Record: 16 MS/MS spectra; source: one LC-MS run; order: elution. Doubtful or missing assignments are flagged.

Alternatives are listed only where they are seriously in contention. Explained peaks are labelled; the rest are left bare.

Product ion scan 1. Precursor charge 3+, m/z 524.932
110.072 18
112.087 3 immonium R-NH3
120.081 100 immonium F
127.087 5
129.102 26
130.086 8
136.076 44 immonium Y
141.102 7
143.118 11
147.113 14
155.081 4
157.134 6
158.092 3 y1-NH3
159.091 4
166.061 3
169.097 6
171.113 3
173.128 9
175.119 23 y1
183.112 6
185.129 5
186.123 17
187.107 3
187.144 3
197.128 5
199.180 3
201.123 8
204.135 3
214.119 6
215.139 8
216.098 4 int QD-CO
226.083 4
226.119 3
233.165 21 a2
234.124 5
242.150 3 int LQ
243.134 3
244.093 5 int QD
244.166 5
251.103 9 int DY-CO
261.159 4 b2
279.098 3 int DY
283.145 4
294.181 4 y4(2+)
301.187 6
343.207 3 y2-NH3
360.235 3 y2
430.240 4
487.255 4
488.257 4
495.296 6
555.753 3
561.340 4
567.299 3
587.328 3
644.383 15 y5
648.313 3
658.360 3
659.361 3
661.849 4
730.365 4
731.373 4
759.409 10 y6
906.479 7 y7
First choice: FLQDYFDGNLK[Carbamidomethyl]R
Probability: 0.90
Elemental formula: C72H105N19O21
Calculated mass: 1571.7732 Da
Bond coverage: 7 of 11

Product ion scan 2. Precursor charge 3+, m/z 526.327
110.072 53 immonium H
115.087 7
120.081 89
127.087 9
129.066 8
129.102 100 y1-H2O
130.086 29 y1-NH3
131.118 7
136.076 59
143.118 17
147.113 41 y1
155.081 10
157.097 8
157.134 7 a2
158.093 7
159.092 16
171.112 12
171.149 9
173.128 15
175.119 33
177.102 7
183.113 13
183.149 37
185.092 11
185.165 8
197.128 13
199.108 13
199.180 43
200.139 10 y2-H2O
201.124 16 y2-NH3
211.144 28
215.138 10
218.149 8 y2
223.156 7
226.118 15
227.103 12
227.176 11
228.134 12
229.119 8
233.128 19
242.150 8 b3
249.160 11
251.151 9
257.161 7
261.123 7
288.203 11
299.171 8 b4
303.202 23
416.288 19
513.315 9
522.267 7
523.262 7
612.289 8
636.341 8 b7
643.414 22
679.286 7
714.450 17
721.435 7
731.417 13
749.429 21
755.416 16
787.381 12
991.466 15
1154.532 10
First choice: LAGGHLSTLKAIPVAK isolated at M+1
Probability: 0.25

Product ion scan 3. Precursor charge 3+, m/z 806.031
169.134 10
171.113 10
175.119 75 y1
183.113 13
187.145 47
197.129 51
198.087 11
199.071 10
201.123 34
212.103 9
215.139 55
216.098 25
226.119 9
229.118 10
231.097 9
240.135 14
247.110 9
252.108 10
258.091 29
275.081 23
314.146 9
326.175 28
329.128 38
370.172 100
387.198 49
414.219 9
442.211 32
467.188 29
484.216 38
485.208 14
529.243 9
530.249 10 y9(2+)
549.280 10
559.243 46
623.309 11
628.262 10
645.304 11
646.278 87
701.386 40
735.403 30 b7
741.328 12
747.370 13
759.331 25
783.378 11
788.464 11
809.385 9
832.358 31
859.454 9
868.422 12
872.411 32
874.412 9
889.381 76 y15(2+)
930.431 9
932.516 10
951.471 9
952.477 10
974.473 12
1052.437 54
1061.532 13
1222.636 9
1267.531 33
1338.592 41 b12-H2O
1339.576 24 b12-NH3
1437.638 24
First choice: RPPVSTPC[Carbamidomethyl]AM[Oxidation]ENGGC[Carbamidomethyl]SHLC[Carbamidomethyl]LR isolated at M+1
Probability: 0.25
Other candidates: AAPGSC[Carbamidomethyl]ALWSYC[Carbamidomethyl]GRGWSRAM[Oxidation]R (0.10)
The fragments do not clearly separate these candidates.

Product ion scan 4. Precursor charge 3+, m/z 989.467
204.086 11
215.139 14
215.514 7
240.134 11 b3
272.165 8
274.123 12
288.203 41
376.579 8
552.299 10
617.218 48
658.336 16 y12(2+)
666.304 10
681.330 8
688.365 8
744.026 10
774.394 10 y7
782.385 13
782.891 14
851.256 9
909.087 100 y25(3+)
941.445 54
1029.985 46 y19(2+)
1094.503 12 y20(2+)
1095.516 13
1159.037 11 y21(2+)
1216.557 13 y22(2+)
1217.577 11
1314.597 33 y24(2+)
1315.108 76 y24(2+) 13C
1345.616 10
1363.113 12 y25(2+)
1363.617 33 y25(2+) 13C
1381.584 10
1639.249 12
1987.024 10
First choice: AAPPPVDEEPESSEVDAAGRWPGVC[Carbamidomethyl]VSR isolated at M+2
Probability: 0.90
Elemental formula: C126H194N36O45S
Calculated mass: 2963.3719 Da
Bond coverage: 8 of 27

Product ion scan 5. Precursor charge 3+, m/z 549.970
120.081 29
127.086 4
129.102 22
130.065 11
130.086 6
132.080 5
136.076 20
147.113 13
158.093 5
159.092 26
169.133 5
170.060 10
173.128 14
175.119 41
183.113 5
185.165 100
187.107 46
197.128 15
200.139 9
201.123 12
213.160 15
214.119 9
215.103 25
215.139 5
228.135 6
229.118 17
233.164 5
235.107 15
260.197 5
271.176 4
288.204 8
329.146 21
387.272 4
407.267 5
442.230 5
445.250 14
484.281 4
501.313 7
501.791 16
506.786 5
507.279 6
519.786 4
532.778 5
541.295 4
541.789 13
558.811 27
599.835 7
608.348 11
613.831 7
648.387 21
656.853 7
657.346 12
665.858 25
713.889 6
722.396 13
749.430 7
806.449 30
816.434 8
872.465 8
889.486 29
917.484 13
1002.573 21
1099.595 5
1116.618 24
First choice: no confident match

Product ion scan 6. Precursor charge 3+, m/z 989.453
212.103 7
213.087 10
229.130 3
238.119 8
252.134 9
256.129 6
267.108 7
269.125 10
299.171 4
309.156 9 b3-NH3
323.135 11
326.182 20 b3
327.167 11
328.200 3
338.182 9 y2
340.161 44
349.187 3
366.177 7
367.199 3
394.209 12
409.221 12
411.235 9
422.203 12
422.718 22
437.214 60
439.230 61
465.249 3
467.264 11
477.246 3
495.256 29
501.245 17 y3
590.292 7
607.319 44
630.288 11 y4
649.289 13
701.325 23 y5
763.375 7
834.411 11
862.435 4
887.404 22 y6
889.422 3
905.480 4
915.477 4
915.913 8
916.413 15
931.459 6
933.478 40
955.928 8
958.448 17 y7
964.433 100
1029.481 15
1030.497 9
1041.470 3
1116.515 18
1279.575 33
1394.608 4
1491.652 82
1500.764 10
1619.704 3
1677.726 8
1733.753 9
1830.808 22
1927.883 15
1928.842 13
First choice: KQS[Dehydrated]HAASAAPQASSPPDYTMAWAEYYR
Probability: 0.20
Other candidates: KQSHAAS[Dehydrated]AAPQASSPPDYTMAWAEYYR (0.10)
Too few site-determining ions to place the modification firmly.

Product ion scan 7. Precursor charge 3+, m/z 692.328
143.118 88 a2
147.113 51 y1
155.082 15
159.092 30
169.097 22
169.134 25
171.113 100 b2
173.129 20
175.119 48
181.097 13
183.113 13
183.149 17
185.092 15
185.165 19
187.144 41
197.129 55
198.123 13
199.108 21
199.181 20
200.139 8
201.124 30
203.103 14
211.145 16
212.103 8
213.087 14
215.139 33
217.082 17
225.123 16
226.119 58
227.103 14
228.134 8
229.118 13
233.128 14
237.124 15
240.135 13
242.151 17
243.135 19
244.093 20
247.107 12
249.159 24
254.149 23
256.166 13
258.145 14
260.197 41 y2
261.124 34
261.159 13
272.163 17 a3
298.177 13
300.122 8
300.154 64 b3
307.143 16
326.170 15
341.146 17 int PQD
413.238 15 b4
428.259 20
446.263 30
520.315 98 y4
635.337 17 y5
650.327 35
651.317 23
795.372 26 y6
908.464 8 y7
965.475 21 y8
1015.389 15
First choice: GLELQPQDNN[Deamidated]GLC[Carbamidomethyl]DPYIK
Probability: 0.75
Other candidates: GLELQPQDN[Deamidated]NGLC[Carbamidomethyl]DPYIK (0.15)
Too few site-determining ions to place the modification firmly.

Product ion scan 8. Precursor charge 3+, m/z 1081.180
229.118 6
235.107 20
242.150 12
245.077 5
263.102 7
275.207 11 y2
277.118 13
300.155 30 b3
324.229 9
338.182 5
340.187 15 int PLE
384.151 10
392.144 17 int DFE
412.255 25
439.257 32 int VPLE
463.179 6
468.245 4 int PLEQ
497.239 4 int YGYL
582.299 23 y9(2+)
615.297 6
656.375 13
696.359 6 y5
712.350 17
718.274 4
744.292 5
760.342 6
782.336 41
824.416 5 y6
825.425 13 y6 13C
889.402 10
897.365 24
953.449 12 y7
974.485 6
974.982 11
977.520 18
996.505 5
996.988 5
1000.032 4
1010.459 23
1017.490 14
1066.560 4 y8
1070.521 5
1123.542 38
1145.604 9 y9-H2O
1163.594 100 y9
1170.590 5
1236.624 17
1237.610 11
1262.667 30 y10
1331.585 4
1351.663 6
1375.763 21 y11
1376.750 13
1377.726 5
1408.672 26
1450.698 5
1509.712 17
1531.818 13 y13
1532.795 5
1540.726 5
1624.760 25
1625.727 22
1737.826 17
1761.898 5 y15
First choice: AIDFEYYGYLDEDDGVIVPLEQEYEKK isolated at M+1
Probability: 0.90
Elemental formula: C149H214N30O51
Calculated mass: 3239.5074 Da
Bond coverage: 11 of 26

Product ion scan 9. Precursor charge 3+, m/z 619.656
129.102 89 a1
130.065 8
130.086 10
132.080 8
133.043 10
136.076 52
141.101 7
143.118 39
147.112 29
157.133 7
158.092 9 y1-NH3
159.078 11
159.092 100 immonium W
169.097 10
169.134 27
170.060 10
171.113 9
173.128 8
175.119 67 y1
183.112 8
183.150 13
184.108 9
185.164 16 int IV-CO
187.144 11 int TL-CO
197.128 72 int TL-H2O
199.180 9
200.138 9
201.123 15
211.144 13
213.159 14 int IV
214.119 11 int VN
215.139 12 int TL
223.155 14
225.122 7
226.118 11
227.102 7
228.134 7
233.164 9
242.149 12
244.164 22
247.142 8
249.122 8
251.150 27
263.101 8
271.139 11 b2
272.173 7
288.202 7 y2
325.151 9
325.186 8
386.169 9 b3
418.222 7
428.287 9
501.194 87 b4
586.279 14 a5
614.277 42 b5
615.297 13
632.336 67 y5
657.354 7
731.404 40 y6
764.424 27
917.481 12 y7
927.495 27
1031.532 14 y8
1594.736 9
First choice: [Carbamidomethyl]-VNDDIIVNWVNETLR
Probability: 0.75

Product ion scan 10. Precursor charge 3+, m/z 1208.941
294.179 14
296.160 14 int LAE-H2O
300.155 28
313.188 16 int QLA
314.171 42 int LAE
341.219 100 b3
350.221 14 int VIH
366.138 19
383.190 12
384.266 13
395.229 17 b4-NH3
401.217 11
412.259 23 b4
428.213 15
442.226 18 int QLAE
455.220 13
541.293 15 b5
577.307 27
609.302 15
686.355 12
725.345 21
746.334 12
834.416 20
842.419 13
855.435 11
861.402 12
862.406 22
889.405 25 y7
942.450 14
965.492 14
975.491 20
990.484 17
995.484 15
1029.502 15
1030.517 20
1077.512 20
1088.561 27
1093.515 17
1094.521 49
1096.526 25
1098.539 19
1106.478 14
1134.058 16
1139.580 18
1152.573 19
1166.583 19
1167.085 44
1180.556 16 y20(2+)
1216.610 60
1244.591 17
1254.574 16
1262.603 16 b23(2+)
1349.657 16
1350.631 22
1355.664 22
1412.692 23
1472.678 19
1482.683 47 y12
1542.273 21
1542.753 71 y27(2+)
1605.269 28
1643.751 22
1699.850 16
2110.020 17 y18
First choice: VQLAEPDLEQAAHLIQALSN[Deamidated]HEDVIHVYDNIE
Probability: 0.70
Other candidates: VQLAEPDLEQAAHLIQALSNHEDVIHVYDNIE isolated at M+1 (0.10); VQLAEPDLEQAAHLIQ[Deamidated]ALSNHEDVIHVYDNIE (0.05)

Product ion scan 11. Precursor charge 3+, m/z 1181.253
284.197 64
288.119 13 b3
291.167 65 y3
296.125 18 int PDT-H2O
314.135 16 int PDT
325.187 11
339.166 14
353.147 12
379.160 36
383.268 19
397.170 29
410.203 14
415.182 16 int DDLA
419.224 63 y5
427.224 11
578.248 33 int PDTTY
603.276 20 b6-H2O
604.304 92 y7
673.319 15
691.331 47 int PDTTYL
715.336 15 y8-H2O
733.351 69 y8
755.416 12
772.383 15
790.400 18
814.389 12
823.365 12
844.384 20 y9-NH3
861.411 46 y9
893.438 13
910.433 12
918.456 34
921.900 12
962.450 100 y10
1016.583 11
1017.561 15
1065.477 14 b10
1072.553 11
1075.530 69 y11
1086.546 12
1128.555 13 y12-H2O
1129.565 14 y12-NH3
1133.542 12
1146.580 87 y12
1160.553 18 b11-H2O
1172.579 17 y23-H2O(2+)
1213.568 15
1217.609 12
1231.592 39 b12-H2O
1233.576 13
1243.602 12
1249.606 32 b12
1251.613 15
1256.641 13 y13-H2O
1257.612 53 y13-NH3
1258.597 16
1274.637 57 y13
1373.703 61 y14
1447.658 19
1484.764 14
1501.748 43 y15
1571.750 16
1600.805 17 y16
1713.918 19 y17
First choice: TEGFSVTLDDLAPDTTYLVQVQALTQEGQGAGSK isolated at M+2
Probability: 0.90
Elemental formula: C153H243N39O57
Calculated mass: 3538.7315 Da
Bond coverage: 16 of 33

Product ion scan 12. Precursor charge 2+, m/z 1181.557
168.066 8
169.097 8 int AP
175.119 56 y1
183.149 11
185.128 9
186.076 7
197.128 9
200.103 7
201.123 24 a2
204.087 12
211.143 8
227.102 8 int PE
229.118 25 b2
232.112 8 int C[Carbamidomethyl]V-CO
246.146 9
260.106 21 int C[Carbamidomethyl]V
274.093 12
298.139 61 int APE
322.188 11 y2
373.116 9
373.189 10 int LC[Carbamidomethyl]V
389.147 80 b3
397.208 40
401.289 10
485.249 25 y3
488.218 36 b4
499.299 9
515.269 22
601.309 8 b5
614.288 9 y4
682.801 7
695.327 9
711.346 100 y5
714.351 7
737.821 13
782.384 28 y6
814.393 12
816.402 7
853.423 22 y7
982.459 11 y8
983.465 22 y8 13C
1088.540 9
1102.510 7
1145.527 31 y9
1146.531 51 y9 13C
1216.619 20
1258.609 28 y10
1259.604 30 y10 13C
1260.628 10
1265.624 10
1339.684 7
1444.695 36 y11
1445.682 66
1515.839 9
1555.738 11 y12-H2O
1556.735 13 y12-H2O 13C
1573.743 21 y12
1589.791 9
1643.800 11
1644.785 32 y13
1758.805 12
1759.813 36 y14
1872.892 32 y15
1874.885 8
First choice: DLC[Carbamidomethyl]VIDAQ[Deamidated]WLYEAAPEYFR isolated at M+2
Probability: 0.90
Elemental formula: C109H154N24O33S
Calculated mass: 2359.0831 Da
Bond coverage: 17 of 18

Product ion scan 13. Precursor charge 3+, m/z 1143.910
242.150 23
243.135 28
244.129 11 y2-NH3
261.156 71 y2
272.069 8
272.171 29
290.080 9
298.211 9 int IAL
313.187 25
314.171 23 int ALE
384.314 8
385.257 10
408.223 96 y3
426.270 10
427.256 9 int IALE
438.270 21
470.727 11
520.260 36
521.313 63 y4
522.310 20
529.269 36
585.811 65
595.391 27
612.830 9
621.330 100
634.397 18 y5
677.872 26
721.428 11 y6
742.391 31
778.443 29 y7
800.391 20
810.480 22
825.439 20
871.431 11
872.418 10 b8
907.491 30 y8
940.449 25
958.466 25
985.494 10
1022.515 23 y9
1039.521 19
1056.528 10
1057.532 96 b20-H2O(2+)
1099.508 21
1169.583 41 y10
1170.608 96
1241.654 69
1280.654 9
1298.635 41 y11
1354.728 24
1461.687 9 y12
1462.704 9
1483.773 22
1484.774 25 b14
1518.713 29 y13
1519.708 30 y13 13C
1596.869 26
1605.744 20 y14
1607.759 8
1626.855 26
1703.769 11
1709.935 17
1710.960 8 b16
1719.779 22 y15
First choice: K[Carboxymethyl]PPTFGDASVIALELLNSGYEFDEGSIIFNK
Probability: 0.60
Other candidates: [Carboxymethyl]-KPPTFGDASVIALELLNSGYEFDEGSIIFNK (0.05)
Too few site-determining ions to place the modification firmly.

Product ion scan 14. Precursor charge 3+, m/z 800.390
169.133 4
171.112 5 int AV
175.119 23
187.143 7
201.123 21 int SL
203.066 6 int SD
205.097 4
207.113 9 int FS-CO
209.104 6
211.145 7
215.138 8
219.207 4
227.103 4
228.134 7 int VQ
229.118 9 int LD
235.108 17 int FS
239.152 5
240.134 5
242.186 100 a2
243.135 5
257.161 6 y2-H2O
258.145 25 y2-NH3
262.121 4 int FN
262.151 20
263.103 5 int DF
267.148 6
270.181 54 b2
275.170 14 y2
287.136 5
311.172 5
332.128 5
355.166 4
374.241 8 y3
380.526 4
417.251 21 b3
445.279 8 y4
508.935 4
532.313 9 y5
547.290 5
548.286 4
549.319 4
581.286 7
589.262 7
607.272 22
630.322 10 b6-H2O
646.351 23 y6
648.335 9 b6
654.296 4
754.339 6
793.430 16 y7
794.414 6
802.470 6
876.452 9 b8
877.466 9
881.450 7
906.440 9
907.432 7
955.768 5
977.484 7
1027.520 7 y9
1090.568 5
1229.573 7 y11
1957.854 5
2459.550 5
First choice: [Carbamidomethyl]-VIFSGSLDFFSDSFFNSAVQK
Probability: 0.70

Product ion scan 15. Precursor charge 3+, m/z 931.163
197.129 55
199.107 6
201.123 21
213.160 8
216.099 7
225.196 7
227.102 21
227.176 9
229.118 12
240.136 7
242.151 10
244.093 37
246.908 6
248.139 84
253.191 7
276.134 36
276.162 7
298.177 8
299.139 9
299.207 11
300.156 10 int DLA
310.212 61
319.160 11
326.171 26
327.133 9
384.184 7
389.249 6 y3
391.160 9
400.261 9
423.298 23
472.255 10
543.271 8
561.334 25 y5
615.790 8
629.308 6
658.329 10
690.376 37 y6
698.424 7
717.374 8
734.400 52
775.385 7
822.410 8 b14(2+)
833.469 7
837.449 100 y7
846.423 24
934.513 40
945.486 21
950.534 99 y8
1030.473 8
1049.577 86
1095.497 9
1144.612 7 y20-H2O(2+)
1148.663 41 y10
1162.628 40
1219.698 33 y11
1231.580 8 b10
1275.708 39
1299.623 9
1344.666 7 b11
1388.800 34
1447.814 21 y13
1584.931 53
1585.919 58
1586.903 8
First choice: IKEDEDDK[Carboxymethyl]TVLDLAVVLFETATLR
Probability: 0.20
Other candidates: IK[Carboxymethyl]EDEDDKTVLDLAVVLFETATLR (0.15)
Too few site-determining ions to place the modification firmly.

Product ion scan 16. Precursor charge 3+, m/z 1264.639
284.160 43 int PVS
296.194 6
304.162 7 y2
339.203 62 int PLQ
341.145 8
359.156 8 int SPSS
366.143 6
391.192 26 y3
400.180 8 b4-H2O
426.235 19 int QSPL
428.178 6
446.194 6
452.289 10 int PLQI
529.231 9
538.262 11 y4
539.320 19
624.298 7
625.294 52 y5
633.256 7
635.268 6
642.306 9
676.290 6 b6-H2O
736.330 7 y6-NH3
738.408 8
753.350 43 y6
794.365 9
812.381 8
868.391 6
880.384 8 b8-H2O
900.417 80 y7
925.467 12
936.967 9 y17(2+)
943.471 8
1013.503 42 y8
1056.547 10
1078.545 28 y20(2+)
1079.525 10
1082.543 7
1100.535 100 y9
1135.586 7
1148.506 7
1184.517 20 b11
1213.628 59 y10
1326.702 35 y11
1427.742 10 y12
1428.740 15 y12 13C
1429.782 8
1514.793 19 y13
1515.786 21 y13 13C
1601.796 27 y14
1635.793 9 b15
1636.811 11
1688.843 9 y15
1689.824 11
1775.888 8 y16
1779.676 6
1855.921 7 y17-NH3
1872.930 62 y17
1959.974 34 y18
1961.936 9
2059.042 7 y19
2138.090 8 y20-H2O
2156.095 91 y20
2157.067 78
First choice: TQSTFEGFAQSPLQIPVSPSSSSTLLSLFQSFSER isolated at M+1
Probability: 0.99
Elemental formula: C169H260N42O57
Calculated mass: 3789.8737 Da
Bond coverage: 20 of 34

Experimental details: The biological source of the sample is Homo sapiens. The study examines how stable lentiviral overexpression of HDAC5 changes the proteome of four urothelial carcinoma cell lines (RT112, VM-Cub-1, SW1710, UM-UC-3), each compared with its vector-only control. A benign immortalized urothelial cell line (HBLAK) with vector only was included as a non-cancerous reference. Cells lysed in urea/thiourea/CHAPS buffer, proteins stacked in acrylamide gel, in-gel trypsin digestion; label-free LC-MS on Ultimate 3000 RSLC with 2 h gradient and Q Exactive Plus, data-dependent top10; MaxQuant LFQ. Protease for the digest: trypsin. Fragmentation used: HCD.